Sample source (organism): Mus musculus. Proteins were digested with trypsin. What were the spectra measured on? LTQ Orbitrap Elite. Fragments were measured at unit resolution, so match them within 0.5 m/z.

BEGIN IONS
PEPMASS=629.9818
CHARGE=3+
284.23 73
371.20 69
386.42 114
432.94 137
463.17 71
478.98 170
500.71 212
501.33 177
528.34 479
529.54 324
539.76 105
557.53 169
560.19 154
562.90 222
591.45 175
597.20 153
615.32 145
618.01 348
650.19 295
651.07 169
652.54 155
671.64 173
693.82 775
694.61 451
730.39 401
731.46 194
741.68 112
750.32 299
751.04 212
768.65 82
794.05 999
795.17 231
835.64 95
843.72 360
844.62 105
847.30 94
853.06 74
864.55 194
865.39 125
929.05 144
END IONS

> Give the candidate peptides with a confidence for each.
1) DSVSLSWLK[+8.0142]PEHDGGSR[+10.0083] - confident, 99%

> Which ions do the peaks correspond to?
284.23 = b3-H2O, 371.20 = b4-H2O, 386.42 = y4, 432.94 = y8++, 500.71 = y9++ or y13+++, 539.76 = b15+++, 557.53 = y10++, 562.90 = y15+++ or b16-H2O+++, 650.19 = y11++, 693.82 = y12++, 750.32 = y13++ or y7-NH3, 794.05 = y14++, 843.72 = y15++, 864.55 = y8, 865.39 = y8 iso1

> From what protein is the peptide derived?
Titin (Ttn, A2ASS6), residues 28178 to 28194.

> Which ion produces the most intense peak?
m/z 794.05 is y14++: the last 14 residues (SLSWLKPEHDGGSR), charge 2+.

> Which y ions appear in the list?
y4, y8, y10, y11, y12, y14 and y15.

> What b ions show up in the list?
b15.